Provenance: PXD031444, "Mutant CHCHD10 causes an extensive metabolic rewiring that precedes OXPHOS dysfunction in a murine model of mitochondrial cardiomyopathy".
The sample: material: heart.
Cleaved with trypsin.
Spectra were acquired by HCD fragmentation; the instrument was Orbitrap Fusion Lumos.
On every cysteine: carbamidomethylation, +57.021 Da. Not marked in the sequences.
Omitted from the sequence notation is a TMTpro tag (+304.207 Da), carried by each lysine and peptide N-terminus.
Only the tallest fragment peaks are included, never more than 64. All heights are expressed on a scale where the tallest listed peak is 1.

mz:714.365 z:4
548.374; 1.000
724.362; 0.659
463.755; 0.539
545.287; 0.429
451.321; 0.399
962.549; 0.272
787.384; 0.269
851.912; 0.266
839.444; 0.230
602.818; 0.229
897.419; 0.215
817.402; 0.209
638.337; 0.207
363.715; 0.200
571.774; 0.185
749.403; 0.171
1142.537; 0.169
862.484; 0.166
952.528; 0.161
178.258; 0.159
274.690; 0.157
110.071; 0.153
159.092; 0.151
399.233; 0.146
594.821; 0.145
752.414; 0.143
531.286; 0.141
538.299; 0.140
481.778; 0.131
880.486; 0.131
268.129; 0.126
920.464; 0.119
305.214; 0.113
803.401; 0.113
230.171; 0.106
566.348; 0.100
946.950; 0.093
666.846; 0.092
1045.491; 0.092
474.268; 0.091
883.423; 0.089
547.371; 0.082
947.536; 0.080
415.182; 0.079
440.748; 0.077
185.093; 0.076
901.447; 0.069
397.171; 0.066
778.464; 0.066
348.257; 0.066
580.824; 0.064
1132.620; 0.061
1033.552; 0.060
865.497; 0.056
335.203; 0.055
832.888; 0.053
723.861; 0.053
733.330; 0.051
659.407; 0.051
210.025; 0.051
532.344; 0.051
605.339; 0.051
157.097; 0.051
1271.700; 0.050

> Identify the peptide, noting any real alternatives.
1. HYQTIQEAGDWCVPSTEPK - secure, 99%

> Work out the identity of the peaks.
110.071 -> imm H, 157.097 -> internal PS-CO, 159.092 -> imm W, 185.093 -> internal PS, 274.690 -> y2++, 305.214 -> whole tag, 415.182 -> internal PSTE, 451.321 -> y1, 474.268 -> b5++, 481.778 -> y6++, 538.299 -> b6++, 548.374 -> y2, 602.818 -> b7++, 605.339 -> b2, 638.337 -> b8++, 659.407 -> y3-H2O, 666.846 -> b9++, 724.362 -> b10++, 778.464 -> y4, 817.402 -> b11++, 865.497 -> y5, 897.419 -> b12++, 946.950 -> b13++, 947.536 -> b5, 962.549 -> y6

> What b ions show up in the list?
b2, b5, b6, b7, b8, b9, b10, b11, b12 and b13.